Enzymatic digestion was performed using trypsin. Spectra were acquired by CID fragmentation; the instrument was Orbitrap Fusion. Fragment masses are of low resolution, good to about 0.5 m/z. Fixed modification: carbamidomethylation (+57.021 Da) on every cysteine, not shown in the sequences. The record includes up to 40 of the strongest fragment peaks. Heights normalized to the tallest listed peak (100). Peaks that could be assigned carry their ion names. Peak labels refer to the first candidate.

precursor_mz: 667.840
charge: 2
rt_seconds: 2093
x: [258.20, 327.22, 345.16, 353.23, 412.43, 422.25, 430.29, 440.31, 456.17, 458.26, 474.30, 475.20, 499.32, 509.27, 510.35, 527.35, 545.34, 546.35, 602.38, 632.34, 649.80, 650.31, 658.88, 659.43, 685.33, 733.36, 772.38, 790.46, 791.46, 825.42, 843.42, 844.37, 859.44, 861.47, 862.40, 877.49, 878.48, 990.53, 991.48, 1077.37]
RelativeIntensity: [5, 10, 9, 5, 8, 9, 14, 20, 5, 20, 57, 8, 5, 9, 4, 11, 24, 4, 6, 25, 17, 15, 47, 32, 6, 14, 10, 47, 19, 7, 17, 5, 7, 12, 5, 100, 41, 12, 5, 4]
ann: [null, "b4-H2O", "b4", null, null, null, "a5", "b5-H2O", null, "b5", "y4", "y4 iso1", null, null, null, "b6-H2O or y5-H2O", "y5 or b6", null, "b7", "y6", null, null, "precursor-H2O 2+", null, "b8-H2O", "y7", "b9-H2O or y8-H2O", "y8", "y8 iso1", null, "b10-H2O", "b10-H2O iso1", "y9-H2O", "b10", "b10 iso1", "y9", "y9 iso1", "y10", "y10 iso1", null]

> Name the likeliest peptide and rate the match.
IGSSISGTSAPTEK, 0.99

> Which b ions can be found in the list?
b4, b5, b7 and b10.

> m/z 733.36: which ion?
The annotation at m/z 733.36 is y7, which stands for the last 7 residues (TSAPTEK), charge 1+.